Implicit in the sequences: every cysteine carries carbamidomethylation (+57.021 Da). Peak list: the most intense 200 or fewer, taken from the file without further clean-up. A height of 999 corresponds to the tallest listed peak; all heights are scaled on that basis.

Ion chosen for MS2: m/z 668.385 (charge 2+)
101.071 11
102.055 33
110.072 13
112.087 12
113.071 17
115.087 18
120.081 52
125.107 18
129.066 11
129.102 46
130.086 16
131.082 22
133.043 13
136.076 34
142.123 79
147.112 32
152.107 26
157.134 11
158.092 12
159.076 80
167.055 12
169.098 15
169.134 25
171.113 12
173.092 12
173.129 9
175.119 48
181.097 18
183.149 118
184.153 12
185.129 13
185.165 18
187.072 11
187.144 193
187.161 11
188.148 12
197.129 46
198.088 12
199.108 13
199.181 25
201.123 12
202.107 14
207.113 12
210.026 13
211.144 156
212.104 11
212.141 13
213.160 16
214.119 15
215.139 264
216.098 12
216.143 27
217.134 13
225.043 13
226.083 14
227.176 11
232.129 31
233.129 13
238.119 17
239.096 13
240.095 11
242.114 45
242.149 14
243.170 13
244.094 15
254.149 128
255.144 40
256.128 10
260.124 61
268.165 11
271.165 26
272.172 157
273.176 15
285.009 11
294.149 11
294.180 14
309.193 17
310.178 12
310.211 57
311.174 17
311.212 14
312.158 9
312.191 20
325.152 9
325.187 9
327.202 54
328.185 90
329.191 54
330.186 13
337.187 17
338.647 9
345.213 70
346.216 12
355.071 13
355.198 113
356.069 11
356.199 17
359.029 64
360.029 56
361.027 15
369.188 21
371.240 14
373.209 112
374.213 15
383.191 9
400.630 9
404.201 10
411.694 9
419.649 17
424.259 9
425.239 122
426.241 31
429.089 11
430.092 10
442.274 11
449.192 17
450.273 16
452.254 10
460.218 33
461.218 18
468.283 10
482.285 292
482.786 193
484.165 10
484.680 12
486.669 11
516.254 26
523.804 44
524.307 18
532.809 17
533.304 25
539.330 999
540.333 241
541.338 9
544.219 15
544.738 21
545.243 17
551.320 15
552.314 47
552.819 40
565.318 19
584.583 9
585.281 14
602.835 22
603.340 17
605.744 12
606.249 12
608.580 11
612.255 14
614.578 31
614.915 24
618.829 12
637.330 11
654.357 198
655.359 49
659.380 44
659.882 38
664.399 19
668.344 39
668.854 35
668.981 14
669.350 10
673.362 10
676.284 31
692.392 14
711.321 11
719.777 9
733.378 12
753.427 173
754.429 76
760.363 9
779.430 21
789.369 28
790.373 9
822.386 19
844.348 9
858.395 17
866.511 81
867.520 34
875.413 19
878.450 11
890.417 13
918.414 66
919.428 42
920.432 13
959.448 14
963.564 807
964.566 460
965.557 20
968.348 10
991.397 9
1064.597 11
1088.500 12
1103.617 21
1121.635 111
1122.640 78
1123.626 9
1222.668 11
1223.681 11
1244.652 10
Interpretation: LTGTPLVDPAVPR
Confidence: 99%
Modified residues: none
Bonds covered: 11 of 12
Source protein: MEKHLA domain protein (C7S16_1071, A0AAW9D0T4)
Organism: Burkholderia thailandensis
Observed mass: 1334.755 Da
Residues the ladder does not order: L1-T2
Peak labels: y1 175.119, y2 272.172, y3 371.240, y4 442.274, y5 539.330, y6 654.357, y7 753.427, y8 866.511, y9 963.564, y9 2+ 482.285, y10 2+ 532.809, y11 1121.635, b2 215.139, b4 373.209, b11 1064.597, y1-NH3 158.092, y2-NH3 255.144, y6-NH3 637.330, y10-H2O 2+ 523.804, y11-H2O 1103.617, y11-H2O 2+ 552.314, y12-H2O 2+ 602.835, b2-H2O 197.129, b3-H2O 254.149, b4-H2O 355.198, b5-H2O 452.254, b7-H2O 664.399, b8-H2O 779.430, a2 187.144, a4 345.213, prec-H2O 2+ 659.380, internal-TG-CO 131.082, internal-TG 159.076, internal-PA 169.098, internal-AV 171.113, internal-TP-H2O 181.097, internal-PL-CO 183.149, internal-LV-CO 185.165, internal-TP 199.108, internal-PL 211.144, internal-LV 213.160, internal-GTP-H2O 238.119, internal-TGT-H2O 242.114, internal-GTP 256.128, internal-TGT 260.124, internal-PAV 268.165, internal-TPL-H2O 294.180, internal-PLV 310.211, internal-VDP 312.158, internal-TPL 312.191, internal-LVD 328.185, internal-VDPA 383.191, internal-PLVD 425.239, R-NH3 immonium 112.087, internal-PL-CO isotope 184.153, a2 isotope 188.148, b2 isotope 216.143, y2 isotope 273.176, internal-PLV isotope 311.212, a4 isotope 346.216, b4-H2O isotope 356.199, b4 isotope 374.213, internal-PLVD isotope 426.241, y9 2+ isotope 482.786, y10-H2O 2+ isotope 524.307, y5 isotope 540.333, y5 2nd isotope 541.338, y11-H2O 2+ isotope 552.819, y12-H2O 2+ isotope 603.340, y6 isotope 655.359, prec-H2O 2+ isotope 659.882, y7 isotope 754.429, y8 isotope 867.520, y9 isotope 964.566, y11 isotope 1122.640

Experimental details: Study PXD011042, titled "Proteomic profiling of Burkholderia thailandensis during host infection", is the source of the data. The study's record names Homo sapiens and Burkholderia thailandensis. The enzyme used for digestion was trypsin. For these measurements the instrument was Q Exactive.